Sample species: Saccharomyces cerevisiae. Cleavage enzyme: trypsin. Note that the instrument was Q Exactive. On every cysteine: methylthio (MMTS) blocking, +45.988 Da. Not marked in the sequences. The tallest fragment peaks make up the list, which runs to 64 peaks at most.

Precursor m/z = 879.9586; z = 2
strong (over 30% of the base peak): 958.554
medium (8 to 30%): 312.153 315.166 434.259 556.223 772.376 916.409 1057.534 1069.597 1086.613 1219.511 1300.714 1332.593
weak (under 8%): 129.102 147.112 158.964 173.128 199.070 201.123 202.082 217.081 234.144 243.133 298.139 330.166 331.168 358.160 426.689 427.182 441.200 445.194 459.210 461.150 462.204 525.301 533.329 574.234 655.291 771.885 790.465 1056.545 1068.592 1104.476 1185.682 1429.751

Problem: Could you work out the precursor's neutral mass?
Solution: 1757.903 Da, calculated as (m/z − 1.00728) × 2.

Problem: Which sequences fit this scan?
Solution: ESLEDVQPAGSLVSLSK, probability 0.99

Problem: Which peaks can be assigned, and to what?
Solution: 129.10 -> y1-H2O, 147.11 -> y1, 173.13 -> internal SL-CO, 199.07 -> b2-H2O, 201.12 -> internal SL, 217.08 -> b2, 234.14 -> y2, 243.13 -> internal LE, 312.15 -> b3-H2O, 330.17 -> b3, 358.16 -> internal LED, 434.26 -> y4, 441.20 -> b4-H2O, 445.19 -> internal SLED, 459.21 -> b4, 525.30 -> internal PAGSLV, 533.33 -> y5, 556.22 -> b5-H2O, 574.23 -> b5, 655.29 -> b6-H2O, 790.47 -> y8, 958.55 -> y10, 1086.61 -> y11, 1185.68 -> y12, 1300.71 -> y13, 1429.75 -> y14